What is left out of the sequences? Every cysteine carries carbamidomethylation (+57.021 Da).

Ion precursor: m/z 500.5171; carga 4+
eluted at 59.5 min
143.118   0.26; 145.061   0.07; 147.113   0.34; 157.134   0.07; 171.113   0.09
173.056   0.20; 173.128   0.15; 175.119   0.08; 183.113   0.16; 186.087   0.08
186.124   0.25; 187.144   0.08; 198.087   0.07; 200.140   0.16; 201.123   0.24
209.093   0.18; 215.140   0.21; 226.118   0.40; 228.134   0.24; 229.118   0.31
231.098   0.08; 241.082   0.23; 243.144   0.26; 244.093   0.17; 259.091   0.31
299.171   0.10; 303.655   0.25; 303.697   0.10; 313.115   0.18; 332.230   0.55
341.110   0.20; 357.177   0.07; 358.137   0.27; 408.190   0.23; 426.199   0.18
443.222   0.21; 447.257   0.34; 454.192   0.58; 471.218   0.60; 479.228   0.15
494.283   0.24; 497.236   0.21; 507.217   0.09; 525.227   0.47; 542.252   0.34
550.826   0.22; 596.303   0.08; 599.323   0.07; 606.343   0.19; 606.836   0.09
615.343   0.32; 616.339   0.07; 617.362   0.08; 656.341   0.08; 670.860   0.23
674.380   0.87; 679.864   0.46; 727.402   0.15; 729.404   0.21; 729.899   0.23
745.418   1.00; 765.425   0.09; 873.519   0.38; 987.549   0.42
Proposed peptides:
1. NGANLAVEEINKAGGIDGKK as its M+1 isotope (probable, 90%)
Modifications: none | Monoisotopic mass: 1997.0542 Da | Neutral mass: 1998.039 Da (M+1 peak) | Order not fixed by the main ion series: N1-A6, G15-I16, G18-K19
Assigned peaks: 147.113 -> y1, 186.087 -> AGG internal, 228.134 -> GGI internal, 299.171 -> ANL internal, 332.230 -> y3, 357.177 -> EIN internal, 447.257 -> y4, 494.283 -> y10^2+, 550.826 -> y11^2+, 606.343 -> y12-H2O^2+, 606.836 -> y12-NH3^2+, 615.343 -> y12^2+, 617.362 -> y6, 670.860 -> y13-H2O^2+, 674.380 -> y7, 679.864 -> y13^2+, 727.402 -> y8-H2O, 729.404 -> y14^2+, 729.899 -> y14^2+ iso1, 745.418 -> y8, 873.519 -> y9, 987.549 -> y10

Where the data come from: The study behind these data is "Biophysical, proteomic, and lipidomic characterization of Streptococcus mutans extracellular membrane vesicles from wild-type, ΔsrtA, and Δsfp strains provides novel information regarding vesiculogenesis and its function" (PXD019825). The sample material stems from Streptococcus mutans serotype C. Experimental condition: material: cytoplasmic membrane; medium: Terleckyj defined medium; genotype: wild type. Cleavage enzyme: trypsin. Mass spectrometer used: Q Exactive HF.